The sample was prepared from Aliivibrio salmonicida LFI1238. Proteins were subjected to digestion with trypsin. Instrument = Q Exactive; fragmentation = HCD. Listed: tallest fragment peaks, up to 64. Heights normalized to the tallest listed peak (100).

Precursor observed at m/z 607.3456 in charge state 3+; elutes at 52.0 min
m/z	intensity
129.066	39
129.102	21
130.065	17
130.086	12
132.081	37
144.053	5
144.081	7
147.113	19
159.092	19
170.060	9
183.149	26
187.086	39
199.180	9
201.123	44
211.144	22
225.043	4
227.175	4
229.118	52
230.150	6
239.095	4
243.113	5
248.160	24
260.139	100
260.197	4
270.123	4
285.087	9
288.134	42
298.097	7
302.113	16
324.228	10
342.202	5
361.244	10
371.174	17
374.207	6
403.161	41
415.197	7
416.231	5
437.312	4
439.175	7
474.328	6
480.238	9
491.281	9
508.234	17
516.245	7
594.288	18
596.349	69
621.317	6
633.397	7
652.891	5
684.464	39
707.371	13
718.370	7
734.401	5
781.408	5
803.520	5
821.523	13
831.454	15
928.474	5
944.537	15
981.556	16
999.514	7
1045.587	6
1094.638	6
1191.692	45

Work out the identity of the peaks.
147.11 y1, 248.16 y2, 361.24 y3, 474.33 y4, 684.46 y6, 821.52 y7, 981.56 y8, 491.28 y8++, 1094.64 y9, 1191.69 y10, 596.35 y10++, 652.89 y11++, 288.13 b2, 403.16 b3, 516.25 b4, 129.10 y1-H2O, 130.09 y1-NH3, 230.15 y2-H2O, 803.52 y7-H2O, 270.12 b2-H2O, 260.14 a2, 183.15 IP-CO internal, 199.18 LI-CO internal, 201.12 DL-CO internal, 211.14 IP internal, 227.18 LI internal, 229.12 DL internal, 298.10 C[Carbamidomethyl]H internal, 302.11 WD internal, 324.23 LIP internal, 342.20 DLI internal, 371.17 PLC[Carbamidomethyl] internal, 415.20 WDL internal, 437.31 LIPL internal, 508.23 PLC[Carbamidomethyl]H internal, 718.37 PLC[Carbamidomethyl]HPL internal, 159.09 imm W

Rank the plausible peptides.
1. TWDLIPLC[Carbamidomethyl]HPLLLTK | near certain, 99%

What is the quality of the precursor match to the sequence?
The deviation from the calculated m/z of 607.3428 is +4.6 ppm.

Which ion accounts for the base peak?
At m/z 260.139 the ion is a2, which denotes the first 2 residues (TW), charge 1+, minus CO.

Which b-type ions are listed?
b2, b3 and b4.